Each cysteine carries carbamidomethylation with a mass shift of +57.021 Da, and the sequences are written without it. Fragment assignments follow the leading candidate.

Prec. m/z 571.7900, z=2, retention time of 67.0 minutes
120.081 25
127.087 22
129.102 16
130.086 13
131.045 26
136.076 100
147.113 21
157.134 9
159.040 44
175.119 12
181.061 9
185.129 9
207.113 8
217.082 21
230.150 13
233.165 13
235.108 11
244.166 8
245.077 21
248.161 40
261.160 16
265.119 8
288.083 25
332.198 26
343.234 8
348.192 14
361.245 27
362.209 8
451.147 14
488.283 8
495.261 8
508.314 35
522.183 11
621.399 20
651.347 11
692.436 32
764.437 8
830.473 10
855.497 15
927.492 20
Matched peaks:
147.113: y1 +K
248.161: y2 +T
361.245: y3 +L
508.314: y4 +F
621.399: y5 +I
692.436: y6 +A
855.497: y7 +Y
159.040: b1 +[Carbamyl]-D
288.083: b2 +E
451.147: b3 +Y
522.183: b4 +A
129.102: y1-18
130.086: y1-17
230.150: y2-18
343.234: y3-18
131.045: a1
157.134: int(AI-28)
185.129: int(AI)
207.113: int(YA-28)
233.165: int(IF-28)
235.108: int(YA)
261.160: int(IF)
332.198: int(AIF)
348.192: int(YAI)
362.209: int(FLT)
495.261: int(YAIF)
120.081: immonium F
136.076: immonium Y
Interpretation: [Carbamyl]-DEYAIFLTK, probability 99%
Monoisotopic mass: 1141.5655 Da
Source protein: Protein AMBP (AMBP, P02760)
Species: Homo sapiens
Precursor neutral mass: 1141.565 Da

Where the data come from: The sample analysed here came from Homo sapiens. Sample details: clinical group: histologically normal; time: adult; material: esophagus; extract: basic reversed-phase peptide fractionation; method: basic reversed-phase fractionation, LTQ Orbitrap Elite; fraction: 10. Fragmentation technique: HCD.